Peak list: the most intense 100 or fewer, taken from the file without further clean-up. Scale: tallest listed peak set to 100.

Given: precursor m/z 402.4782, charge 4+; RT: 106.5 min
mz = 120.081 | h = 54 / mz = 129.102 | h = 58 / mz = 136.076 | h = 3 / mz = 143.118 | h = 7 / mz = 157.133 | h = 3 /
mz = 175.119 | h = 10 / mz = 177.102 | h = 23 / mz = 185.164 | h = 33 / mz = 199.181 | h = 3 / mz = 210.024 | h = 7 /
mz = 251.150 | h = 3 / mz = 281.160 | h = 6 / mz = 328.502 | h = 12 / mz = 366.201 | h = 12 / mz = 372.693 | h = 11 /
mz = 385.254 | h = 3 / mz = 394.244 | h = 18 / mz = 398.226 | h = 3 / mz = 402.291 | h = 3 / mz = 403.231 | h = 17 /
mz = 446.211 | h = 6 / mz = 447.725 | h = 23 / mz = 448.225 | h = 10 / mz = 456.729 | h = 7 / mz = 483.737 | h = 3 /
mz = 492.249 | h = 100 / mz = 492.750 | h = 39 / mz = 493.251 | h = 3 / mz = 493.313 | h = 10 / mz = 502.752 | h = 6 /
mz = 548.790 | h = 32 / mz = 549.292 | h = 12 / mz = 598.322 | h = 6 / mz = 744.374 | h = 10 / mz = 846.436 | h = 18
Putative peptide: QGLIVIHDDRIEKA
Probability: 0.90
Also possible: none in contention
Chemical formula: C70H119N21O22
Calculated monoisotopic mass: 1605.8839 Da
Precursor mass error: -0.1 ppm
Explained intensity: 48%
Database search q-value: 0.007
From protein: S1 motif domain-containing protein (PP_4563, Q88EA3)
Residues: 265-278
Taxon: Pseudomonas putida
Observed mass: 1605.884 Da
Marked peaks:
y_6²⁺: 366.201
y_7 +D: 846.436
y_8²⁺ +H: 492.249
y_8³⁺: 328.502
y_9²⁺ +I: 548.790
y_10²⁺ +V: 598.322
y_8-NH3²⁺: 483.737
b_3-H2O: 281.160
b_4-H2O: 394.244
b_5-H2O: 493.313
prec-NH3⁴⁺: 398.226
internal IH: 251.150
y_8²⁺ 13C: 492.750
y_8²⁺ 13C2: 493.251
y_9²⁺ 13C: 549.292

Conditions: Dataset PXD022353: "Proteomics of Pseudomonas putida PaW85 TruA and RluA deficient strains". Species sampled: Pseudomonas putida KT2440. Sample details: strain: PaW85 (KT2440 isogenic); material: whole cells; genotype: wild type; medium: M9 glucose + casamino acids; time: mid-log phase. Digested with trypsin. Data acquired on LTQ Orbitrap XL.